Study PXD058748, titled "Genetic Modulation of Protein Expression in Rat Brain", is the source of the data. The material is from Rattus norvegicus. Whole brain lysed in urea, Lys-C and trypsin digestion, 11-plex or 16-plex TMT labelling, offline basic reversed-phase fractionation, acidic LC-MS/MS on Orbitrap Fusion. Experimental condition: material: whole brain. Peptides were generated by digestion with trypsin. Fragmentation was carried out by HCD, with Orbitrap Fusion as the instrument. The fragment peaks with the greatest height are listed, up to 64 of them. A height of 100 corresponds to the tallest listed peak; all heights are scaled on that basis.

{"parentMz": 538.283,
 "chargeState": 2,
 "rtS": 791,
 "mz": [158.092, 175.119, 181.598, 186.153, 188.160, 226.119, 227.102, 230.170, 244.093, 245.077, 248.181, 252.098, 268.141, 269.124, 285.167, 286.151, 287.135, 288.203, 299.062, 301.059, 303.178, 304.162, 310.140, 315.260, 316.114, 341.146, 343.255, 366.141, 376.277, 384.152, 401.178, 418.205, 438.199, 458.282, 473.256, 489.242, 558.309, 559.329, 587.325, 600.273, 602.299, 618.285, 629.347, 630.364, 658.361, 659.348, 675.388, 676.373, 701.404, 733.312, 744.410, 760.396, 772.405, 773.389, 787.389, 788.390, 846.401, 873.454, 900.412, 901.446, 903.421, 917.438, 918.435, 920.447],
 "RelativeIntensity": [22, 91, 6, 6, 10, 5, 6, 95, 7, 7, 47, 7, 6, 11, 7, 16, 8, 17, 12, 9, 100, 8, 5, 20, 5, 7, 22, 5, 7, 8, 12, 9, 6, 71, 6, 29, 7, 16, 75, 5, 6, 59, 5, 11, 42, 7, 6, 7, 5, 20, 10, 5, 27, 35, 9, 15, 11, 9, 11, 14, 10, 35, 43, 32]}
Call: (tmt)-DLEANER (prob. 45%); (tmt)-LDEAENR (prob. 20%); (tmt)-EDLADQR (prob. 5%)
Neutral mass: 1074.551 Da
Labelled peaks, taking the likeliest candidate: 175.119 is y1, 304.162 is y2, 418.205 is y3, 489.242 is y4, 618.285 is y5, 458.282 is b2, 587.325 is b3, 658.361 is b4, 772.405 is b5, 901.446 is b6, 158.092 is y1-17, 286.151 is y2-18, 287.135 is y2-17, 401.178 is y3-17, 600.273 is y5-18, 559.329 is a3, 630.364 is a4, 744.410 is a5, 873.454 is a6, 244.093 is int(NE), 230.170 is cleaved tag